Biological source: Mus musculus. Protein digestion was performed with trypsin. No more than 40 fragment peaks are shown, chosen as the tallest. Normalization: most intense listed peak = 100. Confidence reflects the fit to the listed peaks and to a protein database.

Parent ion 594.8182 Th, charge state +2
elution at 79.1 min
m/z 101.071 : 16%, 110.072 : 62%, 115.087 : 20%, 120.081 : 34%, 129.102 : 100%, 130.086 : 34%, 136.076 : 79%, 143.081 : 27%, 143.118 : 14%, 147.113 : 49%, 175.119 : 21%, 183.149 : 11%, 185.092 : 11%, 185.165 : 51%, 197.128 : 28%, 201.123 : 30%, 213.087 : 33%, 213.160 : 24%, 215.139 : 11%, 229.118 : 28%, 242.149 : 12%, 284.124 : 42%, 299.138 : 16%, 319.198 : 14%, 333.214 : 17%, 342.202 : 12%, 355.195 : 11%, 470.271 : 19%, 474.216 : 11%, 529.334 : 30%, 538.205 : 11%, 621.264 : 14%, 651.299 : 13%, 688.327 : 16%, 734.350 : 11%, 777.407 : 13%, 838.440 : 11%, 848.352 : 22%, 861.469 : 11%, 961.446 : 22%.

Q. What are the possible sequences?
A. LVELLC(triox)HSVK [strong, 90%]

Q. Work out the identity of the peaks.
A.
* 129.102 = y1-18
* 110.072 = imm H
* 185.165 = a2
* 147.113 = y1
* 130.086 = y1-17
* 213.160 = b2
* 470.271 = y4
* 333.214 = y3
* 621.264 = y5
* 342.202 = b3
* 734.350 = y6

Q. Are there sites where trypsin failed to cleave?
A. No missed sites.

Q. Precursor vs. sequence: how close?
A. The m/z should be 594.8183 in theory, so the error is -0.1 ppm.

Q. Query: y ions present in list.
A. y1, y3, y4, y5 and y6.

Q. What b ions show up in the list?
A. b2 and b3.